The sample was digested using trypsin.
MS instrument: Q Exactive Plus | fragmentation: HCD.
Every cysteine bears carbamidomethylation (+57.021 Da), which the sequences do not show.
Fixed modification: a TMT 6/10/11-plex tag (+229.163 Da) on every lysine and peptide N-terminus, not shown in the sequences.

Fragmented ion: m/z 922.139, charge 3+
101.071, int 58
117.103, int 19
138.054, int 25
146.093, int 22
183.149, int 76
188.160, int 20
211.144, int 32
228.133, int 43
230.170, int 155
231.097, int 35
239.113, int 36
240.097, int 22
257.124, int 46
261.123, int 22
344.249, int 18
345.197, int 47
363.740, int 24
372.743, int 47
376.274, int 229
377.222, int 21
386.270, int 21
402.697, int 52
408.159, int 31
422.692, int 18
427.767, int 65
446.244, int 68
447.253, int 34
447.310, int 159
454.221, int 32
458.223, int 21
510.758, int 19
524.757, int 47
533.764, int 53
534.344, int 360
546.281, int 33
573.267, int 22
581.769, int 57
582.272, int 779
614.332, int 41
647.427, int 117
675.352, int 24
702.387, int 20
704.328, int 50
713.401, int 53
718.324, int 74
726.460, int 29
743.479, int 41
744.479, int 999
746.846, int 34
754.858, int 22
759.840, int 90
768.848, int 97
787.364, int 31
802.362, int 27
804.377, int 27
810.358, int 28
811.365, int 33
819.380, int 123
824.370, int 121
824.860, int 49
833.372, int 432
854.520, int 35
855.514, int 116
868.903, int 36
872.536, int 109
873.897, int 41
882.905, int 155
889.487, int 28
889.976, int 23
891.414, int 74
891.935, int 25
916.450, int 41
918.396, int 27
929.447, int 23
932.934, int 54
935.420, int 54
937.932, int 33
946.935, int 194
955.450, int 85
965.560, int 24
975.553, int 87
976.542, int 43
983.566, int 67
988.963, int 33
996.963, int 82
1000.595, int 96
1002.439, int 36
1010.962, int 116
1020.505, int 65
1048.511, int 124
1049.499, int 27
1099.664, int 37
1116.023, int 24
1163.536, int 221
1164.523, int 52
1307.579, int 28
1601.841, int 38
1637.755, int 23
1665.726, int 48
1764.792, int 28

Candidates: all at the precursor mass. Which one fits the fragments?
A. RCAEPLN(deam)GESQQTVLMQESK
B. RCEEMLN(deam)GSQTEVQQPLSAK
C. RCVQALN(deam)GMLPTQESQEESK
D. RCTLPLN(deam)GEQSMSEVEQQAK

B = RCEEMLN(deam)GSQTEVQQPLSAK. The number of matched b and y ions is 2 for A, 28 for B, 2 for C and 3 for D.

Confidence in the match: high
Annotation:
101.071  immonium Q
183.149  int PL-CO
211.144  int PL
228.133  int VQ
230.170  whole tag
231.097  int TE
257.124  int QQ
363.740  y5-H2O++
372.743  y5++
376.274  y1
386.270  b1
402.697  b4++
427.767  y6-H2O++
447.310  y2
458.223  int QTEV
524.757  b6++
534.344  y3
573.267  b7-H2O++
582.272  b7++
647.427  y4
718.324  b10++
726.460  y5-H2O
744.479  y5
759.840  b11-H2O++
768.848  b11++
787.364  b4-NH3
804.377  b4
824.370  b12-H2O++
824.860  b12-NH3++
833.372  b12++
854.520  y6-H2O
855.514  y6-NH3
872.536  y6
873.897  b13-H2O++
882.905  b13++
916.450  precursor-NH3+++
918.396  b5-NH3
935.420  b5
937.932  b14-H2O++
946.935  b14++
983.566  y7-NH3
1000.595  y7
1002.439  b15-NH3++
1010.962  b15++
1048.511  b6
1099.664  y8
1116.023  b17++
1163.536  b7
1307.579  b9
1601.841  y13
1665.726  b12
1764.792  b13